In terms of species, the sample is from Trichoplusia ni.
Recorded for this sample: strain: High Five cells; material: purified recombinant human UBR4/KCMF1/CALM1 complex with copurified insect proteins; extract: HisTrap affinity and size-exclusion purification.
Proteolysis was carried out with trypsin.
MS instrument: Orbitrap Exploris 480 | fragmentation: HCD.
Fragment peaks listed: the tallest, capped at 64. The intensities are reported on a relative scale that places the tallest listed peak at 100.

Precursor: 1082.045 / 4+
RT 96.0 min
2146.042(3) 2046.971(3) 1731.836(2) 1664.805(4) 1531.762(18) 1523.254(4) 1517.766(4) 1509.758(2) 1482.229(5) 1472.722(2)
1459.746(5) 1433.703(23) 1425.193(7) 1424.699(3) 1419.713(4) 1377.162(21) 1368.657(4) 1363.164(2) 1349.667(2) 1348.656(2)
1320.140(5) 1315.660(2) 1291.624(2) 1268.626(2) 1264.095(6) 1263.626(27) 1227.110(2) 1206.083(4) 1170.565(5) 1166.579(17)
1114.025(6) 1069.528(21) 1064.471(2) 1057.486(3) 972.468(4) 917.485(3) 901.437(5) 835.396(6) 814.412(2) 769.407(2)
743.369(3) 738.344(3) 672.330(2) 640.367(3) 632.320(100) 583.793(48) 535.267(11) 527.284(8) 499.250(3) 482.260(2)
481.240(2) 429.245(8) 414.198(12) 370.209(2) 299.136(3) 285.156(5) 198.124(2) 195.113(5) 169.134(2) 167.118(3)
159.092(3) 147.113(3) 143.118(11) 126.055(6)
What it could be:
  [Carbamidomethyl]-LNELLETSNFQNRDLSDVHQDLNIPVPPPASAANEPNAK (medium, 70%)
  another sequence or form (very low, 30%)
Precursor neutral mass: 4324.151 Da
Fragment ions:
2146.042(3)[b18] 2046.971(3)[b17] 1731.836(2)[b14] 1664.805(4)[unassigned] 1531.762(18)[b26(2+)] 1523.254(4)[b26-NH3(2+)] 1517.766(4)[unassigned] 1509.758(2)[unassigned] 1482.229(5)[b25(2+)] 1472.722(2)[unassigned]
1459.746(5)[y15] 1433.703(23)[b24(2+)] 1425.193(7)[b24-NH3(2+)] 1424.699(3)[b24-H2O(2+)] 1419.713(4)[unassigned] 1377.162(21)[b23(2+)] 1368.657(4)[b23-NH3(2+)] 1363.164(2)[unassigned] 1349.667(2)[unassigned] 1348.656(2)[unassigned]
1320.140(5)[b22(2+)] 1315.660(2)[unassigned] 1291.624(2)[unassigned] 1268.626(2)[unassigned] 1264.095(6)[unassigned] 1263.626(27)[y13] 1227.110(2)[unassigned] 1206.083(4)[b20(2+)] 1170.565(5)[unassigned] 1166.579(17)[y12]
1114.025(6)[unassigned] 1069.528(21)[y11] 1064.471(2)[unassigned] 1057.486(3)[unassigned] 972.468(4)[y10] 917.485(3)[unassigned] 901.437(5)[y9] 835.396(6)[unassigned] 814.412(2)[y8] 769.407(2)[b6]
743.369(3)[y7] 738.344(3)[unassigned] 672.330(2)[y6] 640.367(3)[b5] 632.320(100)[y13(2+)] 583.793(48)[y12(2+)] 535.267(11)[y11(2+)] 527.284(8)[b4] 499.250(3)[unassigned] 482.260(2)[unassigned]
481.240(2)[unassigned] 429.245(8)[y4] 414.198(12)[b3] 370.209(2)[unassigned] 299.136(3)[unassigned] 285.156(5)[b2] 198.124(2)[unassigned] 195.113(5)[int. PP] 169.134(2)[unassigned] 167.118(3)[int. PP-CO]
159.092(3)[unassigned] 147.113(3)[y1] 143.118(11)[a1] 126.055(6)[unassigned]